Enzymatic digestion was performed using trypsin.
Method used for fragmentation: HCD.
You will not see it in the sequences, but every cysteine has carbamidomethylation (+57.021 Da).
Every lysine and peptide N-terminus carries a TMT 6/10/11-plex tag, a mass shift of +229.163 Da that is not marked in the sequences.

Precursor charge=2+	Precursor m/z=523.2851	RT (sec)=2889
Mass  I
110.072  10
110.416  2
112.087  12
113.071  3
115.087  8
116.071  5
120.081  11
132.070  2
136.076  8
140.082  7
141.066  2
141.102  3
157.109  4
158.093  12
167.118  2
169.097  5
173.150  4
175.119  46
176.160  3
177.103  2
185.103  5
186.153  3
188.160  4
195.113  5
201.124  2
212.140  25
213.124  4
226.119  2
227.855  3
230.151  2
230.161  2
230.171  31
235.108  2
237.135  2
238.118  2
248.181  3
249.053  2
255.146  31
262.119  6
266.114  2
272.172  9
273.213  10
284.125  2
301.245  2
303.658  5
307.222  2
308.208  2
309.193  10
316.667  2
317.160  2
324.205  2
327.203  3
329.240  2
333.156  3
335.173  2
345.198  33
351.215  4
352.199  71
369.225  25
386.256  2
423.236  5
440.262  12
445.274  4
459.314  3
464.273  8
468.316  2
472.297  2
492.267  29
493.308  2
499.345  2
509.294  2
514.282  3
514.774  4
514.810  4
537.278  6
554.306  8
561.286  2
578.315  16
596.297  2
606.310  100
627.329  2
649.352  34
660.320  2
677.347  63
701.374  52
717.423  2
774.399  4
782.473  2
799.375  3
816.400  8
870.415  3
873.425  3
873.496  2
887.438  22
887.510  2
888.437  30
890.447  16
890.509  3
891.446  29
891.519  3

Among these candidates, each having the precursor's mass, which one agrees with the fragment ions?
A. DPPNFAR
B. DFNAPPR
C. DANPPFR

Candidate B.

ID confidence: 99%
Labelled peaks: 112.087 = R-NH3 immonium; 120.081 = F immonium; 141.102 = int. AP-CO; 157.109 = y1-H2O; 158.093 = y1-NH3; 167.118 = int. PP-CO; 169.097 = int. AP; 175.119 = y1; 195.113 = int. PP; 230.171 = cleaved tag; 255.146 = y2-NH3; 262.119 = int. FN; 272.172 = y2; 333.156 = int. FNA; 345.198 = b1; 351.215 = y3-H2O; 352.199 = y3-NH3; 369.225 = y3; 423.236 = y4-NH3; 440.262 = y4; 464.273 = a2; 492.267 = b2; 514.282 = precursor-H2O++; 514.774 = precursor-NH3++; 537.278 = y5-NH3; 554.306 = y5; 578.315 = a3; 606.310 = b3; 649.352 = a4; 660.320 = b4-NH3; 677.347 = b4; 701.374 = y6; 774.399 = b5